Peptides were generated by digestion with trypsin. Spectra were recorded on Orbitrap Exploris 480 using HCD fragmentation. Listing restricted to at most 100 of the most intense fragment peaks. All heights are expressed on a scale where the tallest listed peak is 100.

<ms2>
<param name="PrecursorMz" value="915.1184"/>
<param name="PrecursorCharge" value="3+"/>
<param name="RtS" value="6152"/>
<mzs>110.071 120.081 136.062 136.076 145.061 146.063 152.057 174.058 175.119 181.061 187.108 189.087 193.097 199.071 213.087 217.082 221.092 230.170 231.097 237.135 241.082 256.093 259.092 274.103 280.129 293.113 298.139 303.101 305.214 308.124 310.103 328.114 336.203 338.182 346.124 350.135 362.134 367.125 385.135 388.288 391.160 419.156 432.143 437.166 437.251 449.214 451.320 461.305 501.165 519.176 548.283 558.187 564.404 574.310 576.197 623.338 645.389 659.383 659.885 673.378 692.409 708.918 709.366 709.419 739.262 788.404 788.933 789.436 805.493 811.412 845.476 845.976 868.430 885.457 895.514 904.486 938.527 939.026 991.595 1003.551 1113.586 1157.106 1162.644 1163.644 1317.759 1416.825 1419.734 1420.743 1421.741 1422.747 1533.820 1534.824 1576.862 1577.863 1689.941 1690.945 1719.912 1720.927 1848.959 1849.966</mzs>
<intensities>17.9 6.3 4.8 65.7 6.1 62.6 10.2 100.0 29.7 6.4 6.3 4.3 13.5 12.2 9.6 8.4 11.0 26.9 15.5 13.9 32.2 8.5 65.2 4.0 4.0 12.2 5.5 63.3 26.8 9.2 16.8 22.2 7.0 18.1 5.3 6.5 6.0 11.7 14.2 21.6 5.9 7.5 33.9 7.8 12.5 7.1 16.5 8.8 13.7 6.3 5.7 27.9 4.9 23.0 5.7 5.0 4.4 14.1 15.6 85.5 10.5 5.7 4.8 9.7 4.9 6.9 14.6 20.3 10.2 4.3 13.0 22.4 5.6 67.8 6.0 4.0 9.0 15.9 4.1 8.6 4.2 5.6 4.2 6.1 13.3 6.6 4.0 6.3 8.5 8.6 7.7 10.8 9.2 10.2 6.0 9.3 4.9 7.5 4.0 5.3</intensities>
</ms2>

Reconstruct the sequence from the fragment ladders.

The precursor is at m/z 915.1184, its charge is 3+, and its neutral mass is 2742.333 Da.

y ions read from the C-terminal end; the starting point is water plus a proton (19.018):
y1 175.119: +156.101 = R
y2 338.182: +163.063 = Y
y3 437.251: +99.069 = V
y4 574.310: +137.059 = H
y5 673.378: +99.068 = V
y6 788.404: +115.026 = D
y7 885.457: +97.053 = P
y8 1317.759: +432.302 = K(+304.21)
y9 1416.825: +99.066 = V
y10 1576.862: +160.037 = C(+57.02)
y11 1689.941: +113.079 = L/I
Delta mass, final y ion to intact peptide (MH+): 1053.40 = an unread stretch

The b-ion series, read from the N-terminus, with a start of 1.007 (one proton):
b1 174.058: +173.051 = M with the terminal +42.01
b2 303.101: +129.043 = E
b3 432.143: +129.042 = E
b4 519.176: +87.033 = S
b5 576.197: +57.021 = G
b6 739.262: +163.065 = Y

Given the precursor mass, the b ion at 739.262 and the y ion at 1689.941 break bonds that are 315.14 apart: an unread stretch

That gives [Acetyl]-MEESGY{315.14}LC[Carbamidomethyl]VK[TMTpro]PDVHVYR; these steps do not settle the rest. Leu and Ile weigh the same, so both are written L.

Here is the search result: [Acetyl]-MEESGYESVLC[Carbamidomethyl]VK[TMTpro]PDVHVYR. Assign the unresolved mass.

ESV weighs 315.143, for the gap of 315.14.
Calculated mass 2742.332 Da; observed 2742.333 Da.

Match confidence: 99%
Fragment assignments: 110.071 (H immonium), 136.076 (Y immonium), 145.061 (int SG), 146.063 (a1), 174.058 (b1), 175.119 (y1), 187.108 (int SV), 189.087 (int ES-CO), 193.097 (int GY-CO), 199.071 (int ES-H2O), 213.087 (int PD), 217.082 (int ES), 221.092 (int GY), 231.097 (int EE-CO), 237.135 (int VH), 241.082 (int EE-H2O), 256.093 (int ESG-H2O), 259.092 (int EE), 274.103 (int ESG), 293.113 (int YE), 303.101 (b2), 305.214 (whole tag), 308.124 (int SGY), 328.114 (int EES-H2O), 336.203 (int VHV), 338.182 (y2), 346.124 (int EES), 350.135 (int GYE), 432.143 (b3), 437.166 (int ESGY), 437.251 (y3), 449.214 (int PDVH), 501.165 (b4-H2O), 519.176 (b4), 548.283 (int PDVHV), 558.187 (b5-H2O), 574.310 (y4), 576.197 (b5), 645.389 (int K[TMTpro]PD), 659.383 (y8^2), 659.885 (y8^2 isotope), 673.378 (y5), 692.409 (int C[Carbamidomethyl]VK[TMTpro]), 708.918 (y9^2), 709.419 (y9^2 isotope), 739.262 (b6), 788.404 (y6), 788.933 (y10^2), 789.436 (y10^2 isotope), 805.493 (int LC[Carbamidomethyl]VK[TMTpro]), 845.476 (y11^2), 845.976 (y11^2 isotope), 868.430 (y7-NH3), 885.457 (y7), 938.527 (y13^2), 939.026 (y13^2 isotope), 1317.759 (y8), 1416.825 (y9), 1576.862 (y10), 1577.863 (y10 isotope), 1689.941 (y11), 1690.945 (y11 isotope)